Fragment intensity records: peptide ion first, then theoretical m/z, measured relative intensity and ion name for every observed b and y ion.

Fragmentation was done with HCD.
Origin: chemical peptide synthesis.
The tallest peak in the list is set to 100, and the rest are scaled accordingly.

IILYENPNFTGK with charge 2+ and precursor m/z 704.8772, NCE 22
147.113	1	y1
204.134	9	y2
227.175	100	b2
305.182	13	y3
340.259	40	b3
452.250	3	y4
503.323	9	b4
535.251	5	y9 2+
566.293	2	y5
591.793	56	y10 2+
632.365	9	b5
648.335	8	y11 2+
663.346	32	y6
746.408	8	b6
777.389	32	y7
906.432	40	y8
1069.495	56	y9
1104.572	3	b9
1182.579	80	y10
1205.620	2	b10
1295.663	2	y11

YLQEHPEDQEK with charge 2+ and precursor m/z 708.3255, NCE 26
277.155	14	b2
404.214	14	y3
405.213	14	b3
570.252	57	y9 2+
570.751	14	b9 2+
626.794	29	y10 2+
671.315	43	b5
745.336	100	y6
882.395	43	y7
1011.438	29	y8
1012.437	29	b8
1139.496	29	y9
1140.496	29	b9
1269.538	29	b10

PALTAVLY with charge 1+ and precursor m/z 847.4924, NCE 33
169.097	45	b2
282.181	46	b3
383.229	25	b4
454.266	100	b5
553.334	67	b6
666.419	7	b7